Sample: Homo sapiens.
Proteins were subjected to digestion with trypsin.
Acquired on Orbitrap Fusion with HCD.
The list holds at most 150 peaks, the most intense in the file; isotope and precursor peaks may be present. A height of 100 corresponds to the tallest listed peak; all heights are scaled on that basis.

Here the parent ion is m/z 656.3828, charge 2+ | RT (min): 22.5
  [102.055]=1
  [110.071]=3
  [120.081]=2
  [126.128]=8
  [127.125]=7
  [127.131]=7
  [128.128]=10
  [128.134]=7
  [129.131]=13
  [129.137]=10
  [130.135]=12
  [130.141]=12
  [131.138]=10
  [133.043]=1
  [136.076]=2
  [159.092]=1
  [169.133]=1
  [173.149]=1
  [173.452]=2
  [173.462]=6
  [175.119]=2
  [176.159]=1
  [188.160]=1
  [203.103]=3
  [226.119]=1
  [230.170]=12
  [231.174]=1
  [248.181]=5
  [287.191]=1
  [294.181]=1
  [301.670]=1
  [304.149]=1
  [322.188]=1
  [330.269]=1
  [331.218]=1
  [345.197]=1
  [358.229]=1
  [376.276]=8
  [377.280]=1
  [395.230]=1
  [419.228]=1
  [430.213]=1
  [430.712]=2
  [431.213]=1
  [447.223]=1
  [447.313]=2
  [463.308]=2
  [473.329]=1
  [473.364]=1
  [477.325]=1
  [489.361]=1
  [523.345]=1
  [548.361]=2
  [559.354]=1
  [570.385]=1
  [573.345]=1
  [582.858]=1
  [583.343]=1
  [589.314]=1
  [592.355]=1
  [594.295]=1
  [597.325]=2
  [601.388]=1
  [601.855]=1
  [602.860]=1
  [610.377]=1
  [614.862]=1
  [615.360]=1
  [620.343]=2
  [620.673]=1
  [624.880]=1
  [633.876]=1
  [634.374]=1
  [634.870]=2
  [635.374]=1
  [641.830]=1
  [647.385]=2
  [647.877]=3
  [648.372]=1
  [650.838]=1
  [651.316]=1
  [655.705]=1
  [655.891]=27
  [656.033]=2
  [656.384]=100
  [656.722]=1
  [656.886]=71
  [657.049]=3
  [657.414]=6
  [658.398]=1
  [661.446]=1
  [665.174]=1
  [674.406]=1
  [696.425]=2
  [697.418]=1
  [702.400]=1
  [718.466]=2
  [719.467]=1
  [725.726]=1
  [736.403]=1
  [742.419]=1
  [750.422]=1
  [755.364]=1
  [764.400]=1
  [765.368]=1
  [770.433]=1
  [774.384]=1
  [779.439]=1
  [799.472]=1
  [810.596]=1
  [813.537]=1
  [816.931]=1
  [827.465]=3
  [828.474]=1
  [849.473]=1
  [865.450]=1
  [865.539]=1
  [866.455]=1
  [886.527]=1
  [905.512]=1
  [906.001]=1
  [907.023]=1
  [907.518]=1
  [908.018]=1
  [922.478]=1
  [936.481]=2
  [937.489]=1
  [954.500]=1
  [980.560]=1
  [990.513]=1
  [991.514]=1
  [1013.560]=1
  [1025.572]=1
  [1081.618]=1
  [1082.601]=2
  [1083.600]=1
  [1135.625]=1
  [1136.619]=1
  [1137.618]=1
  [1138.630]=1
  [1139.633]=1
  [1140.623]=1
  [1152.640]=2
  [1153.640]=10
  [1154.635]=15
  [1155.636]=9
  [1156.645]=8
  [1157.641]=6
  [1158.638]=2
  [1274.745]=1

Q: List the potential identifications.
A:
1) (+229.16)-GC(+57.02)FGLTAK(+229.16) | 90%

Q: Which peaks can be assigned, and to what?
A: 376.276 is y(1); 447.313 is y(2); 548.361 is y(3); 661.446 is y(4); 718.466 is y(5); 865.539 is y(6); 1025.572 is y(7); 287.191 is b(1); 447.223 is b(2); 594.295 is b(3); 651.316 is b(4); 764.400 is b(5); 865.450 is b(6); 936.481 is b(7); 419.228 is a(2); 736.403 is a(5); 647.385 is precursor-18(2+); 647.877 is precursor-17(2+); 656.384 is precursor(2+); 120.081 is F immonium; 133.043 is C(cam) immonium; 230.170 is cleaved tag; 126.128 is reporter ion; 127.125 is reporter ion; 127.131 is reporter ion; 128.128 is reporter ion; 128.134 is reporter ion; 129.131 is reporter ion; 129.137 is reporter ion; 130.135 is reporter ion; 130.141 is reporter ion; 131.138 is reporter ion; 231.174 is cleaved tag M+1; 377.280 is y(1) M+1; 656.886 is precursor(2+) M+1; 719.467 is y(5) M+1; 866.455 is b(6) M+1; 937.489 is b(7) M+1

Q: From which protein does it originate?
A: Phosphatidylinositol 3,4,5-trisphosphate-dependent Rac exchanger 1 protein (PREX1, Q8TCU6), residues 878 to 885.

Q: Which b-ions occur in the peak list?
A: b1, b2, b3, b4, b5, b6 and b7.

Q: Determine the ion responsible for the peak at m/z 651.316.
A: m/z 651.316 is identified as b(4), representing the first 4 residues (GCFG), charge 1+.